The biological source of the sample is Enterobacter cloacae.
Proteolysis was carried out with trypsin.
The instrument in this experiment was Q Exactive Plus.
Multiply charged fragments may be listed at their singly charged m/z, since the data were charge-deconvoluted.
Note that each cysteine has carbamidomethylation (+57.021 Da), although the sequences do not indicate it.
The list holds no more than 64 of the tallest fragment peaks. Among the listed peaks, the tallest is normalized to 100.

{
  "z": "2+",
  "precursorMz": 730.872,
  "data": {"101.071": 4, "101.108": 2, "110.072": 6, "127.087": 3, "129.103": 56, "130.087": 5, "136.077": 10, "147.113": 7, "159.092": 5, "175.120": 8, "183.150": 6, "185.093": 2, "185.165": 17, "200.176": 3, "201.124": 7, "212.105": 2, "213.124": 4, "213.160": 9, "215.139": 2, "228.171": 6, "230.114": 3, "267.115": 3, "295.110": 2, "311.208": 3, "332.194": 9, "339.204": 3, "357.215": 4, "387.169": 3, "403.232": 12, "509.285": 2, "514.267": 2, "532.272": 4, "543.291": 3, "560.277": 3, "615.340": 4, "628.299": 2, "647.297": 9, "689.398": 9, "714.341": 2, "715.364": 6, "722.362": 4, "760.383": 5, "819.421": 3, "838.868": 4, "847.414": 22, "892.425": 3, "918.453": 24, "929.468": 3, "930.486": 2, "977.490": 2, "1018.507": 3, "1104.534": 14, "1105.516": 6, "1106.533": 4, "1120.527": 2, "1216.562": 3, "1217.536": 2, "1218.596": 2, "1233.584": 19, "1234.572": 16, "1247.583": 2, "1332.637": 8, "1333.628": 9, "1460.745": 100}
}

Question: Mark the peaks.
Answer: y(1) 147.113, y(3) 332.194, y(4) 403.232, y(5) 532.272, y(6) 647.297, y(7) 760.383, y(8) 847.414, y(9) 918.453, y(10) 1104.534, y(11) 1233.584, y(12) 1332.637, b(2) 228.171, b(3) 357.215, b(4) 543.291, b(8) 929.468, y(1)-H2O 129.103, y(1)-NH3 130.087, y(5)-H2O 514.267, y(11)-NH3 1216.562, b(3)-H2O 339.204, a(1) 101.108, a(2) 200.176, p-NH3 2+ 722.362, p 1460.745, int(EWA) 387.169, imm. Q 101.071, imm. W 159.092

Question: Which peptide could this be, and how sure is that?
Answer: KVEWASLDEAGQK - 99%